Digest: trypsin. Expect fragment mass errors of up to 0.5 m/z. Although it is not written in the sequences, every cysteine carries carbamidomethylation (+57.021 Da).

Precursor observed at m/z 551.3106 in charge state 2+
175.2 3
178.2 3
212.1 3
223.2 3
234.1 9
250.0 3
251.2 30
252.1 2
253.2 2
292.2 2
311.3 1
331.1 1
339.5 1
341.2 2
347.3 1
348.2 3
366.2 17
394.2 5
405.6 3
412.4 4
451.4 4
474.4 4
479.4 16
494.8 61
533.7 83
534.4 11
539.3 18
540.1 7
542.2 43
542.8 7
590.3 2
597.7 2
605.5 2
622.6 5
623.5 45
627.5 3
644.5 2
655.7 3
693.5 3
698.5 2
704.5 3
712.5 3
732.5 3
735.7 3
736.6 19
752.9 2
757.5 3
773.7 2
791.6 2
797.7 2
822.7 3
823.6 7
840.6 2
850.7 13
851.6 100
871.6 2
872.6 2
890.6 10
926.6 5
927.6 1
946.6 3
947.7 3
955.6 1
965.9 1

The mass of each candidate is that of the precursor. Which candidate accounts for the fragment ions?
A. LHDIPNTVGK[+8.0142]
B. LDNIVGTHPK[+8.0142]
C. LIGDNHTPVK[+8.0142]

LHDIPNTVGK[+8.0142] (A).

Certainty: very strong
Fragment ions: y2 at 212.1, y3 at 311.3, y4 at 412.4, y6 at 623.5, y7 at 736.6, y8 at 851.6, y9++ at 494.8, b2 at 251.2, b3 at 366.2, b4 at 479.4, b8 at 890.6, b9 at 947.7, b2-NH3 at 234.1, b3-H2O at 348.2, b8-H2O at 872.6, a2 at 223.2, a4 at 451.4, precursor-H2O++ at 542.2